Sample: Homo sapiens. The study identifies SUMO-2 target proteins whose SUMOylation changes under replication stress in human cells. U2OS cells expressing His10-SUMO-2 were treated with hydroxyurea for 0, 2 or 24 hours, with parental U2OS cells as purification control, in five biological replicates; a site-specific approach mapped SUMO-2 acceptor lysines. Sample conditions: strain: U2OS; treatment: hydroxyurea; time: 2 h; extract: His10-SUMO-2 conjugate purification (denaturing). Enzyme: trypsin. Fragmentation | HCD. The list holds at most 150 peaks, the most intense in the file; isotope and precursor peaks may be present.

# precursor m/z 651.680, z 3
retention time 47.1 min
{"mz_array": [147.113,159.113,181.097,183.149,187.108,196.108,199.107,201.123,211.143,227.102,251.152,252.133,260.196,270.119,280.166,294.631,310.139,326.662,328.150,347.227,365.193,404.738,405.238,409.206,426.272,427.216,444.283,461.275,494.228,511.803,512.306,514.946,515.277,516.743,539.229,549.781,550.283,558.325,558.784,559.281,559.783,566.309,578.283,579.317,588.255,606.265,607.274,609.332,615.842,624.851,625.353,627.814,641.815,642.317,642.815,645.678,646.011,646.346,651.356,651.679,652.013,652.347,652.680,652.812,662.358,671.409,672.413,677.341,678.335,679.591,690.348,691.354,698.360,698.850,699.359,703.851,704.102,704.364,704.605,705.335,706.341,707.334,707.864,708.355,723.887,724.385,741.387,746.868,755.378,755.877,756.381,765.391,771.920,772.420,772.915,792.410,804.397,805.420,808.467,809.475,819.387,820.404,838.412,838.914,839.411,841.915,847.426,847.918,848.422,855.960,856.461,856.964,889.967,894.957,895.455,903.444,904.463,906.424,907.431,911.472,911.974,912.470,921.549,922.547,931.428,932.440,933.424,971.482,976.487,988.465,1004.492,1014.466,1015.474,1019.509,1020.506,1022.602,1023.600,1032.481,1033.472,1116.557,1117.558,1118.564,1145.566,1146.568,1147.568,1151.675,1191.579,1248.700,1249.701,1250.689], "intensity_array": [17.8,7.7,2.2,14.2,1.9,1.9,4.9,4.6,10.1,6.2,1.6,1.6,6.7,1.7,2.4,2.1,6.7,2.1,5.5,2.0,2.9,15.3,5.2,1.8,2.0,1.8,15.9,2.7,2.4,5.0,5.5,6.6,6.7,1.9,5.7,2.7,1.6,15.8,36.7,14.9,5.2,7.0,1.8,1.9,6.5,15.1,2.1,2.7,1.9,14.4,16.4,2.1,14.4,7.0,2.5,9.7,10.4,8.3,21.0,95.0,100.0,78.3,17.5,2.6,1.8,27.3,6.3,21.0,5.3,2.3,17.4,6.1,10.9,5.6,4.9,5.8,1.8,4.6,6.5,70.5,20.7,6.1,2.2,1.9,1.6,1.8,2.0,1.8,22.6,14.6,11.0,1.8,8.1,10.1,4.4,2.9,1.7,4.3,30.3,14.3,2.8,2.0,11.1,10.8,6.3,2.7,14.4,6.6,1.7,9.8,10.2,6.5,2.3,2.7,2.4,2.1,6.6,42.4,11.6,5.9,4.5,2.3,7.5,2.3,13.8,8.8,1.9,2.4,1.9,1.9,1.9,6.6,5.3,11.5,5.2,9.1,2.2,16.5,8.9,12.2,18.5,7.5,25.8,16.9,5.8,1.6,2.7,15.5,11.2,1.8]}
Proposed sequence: RTC(cam)TSVPETLHLNPSLK (secure)
Mods: carbamidomethylation on C3; Elemental formula: C83H141N25O27S; Intensity explained: 67%; Bond coverage: 11 of 16; Protein match: Ski-like protein (SKIL, P12757); Measured neutral mass: 1952.018 Da; Order not shown by the fragments: R1-S5, P7-E8
Fragment annotation: 147.113 y1, 159.113 int. SV-28, 187.108 int. SV, 199.107 int. PE-28, 201.123 int. SL, 227.102 int. PE, 251.152 int. LH, 260.196 y2, 294.631 b5-18(2+), 310.139 int. PET-18, 328.150 int. PET, 347.227 y3, 365.193 int. HLN, 404.738 y7(2+), 405.238 y7(2+)+i, 426.272 y4-18, 427.216 int. VPET, 444.283 y4, 461.275 y8(2+), 511.803 y9(2+), 512.306 y9(2+)+i, 516.743 b9(2+), 558.325 y5, 588.255 b5-18, 606.265 b5, 607.274 b5+i, 615.842 y11-18(2+), 624.851 y11(2+), 625.353 y11(2+)+i, 641.815 b11(2+), 642.317 b11(2+)+i, 642.815 b11(2+)+2i, 645.678 parent-18(3+), 646.011 parent-18(3+)+i, 646.346 parent-18(3+)+2i, 651.679 parent(3+), 652.013 parent(3+)+i, 652.347 parent(3+)+2i, 652.680 parent(3+)+3i, 671.409 y6, 672.413 y6+i, 677.341 a6, 698.360 b12(2+), 705.335 b6, 706.341 b6+i, 746.868 b13-17(2+), 755.378 b13(2+), 755.877 b13(2+)+i, 756.381 b13(2+)+2i, 808.467 y7, 809.475 y7+i, 838.412 b15-18(2+), 838.914 b15-18(2+)+i, 839.411 b15-18(2+)+2i, 847.426 b15(2+), 889.967 y16-18(2+), 894.957 b16-18(2+), 895.455 b16-18(2+)+i, 921.549 y8, 922.547 y8+i, 931.428 b8, 1014.466 b9-18, 1015.474 b9-18+i, 1022.602 y9, 1023.600 y9+i, 1032.481 b9, 1145.566 b10, 1146.568 b10+i, 1147.568 b10+2i, 1248.700 y11, 1249.701 y11+i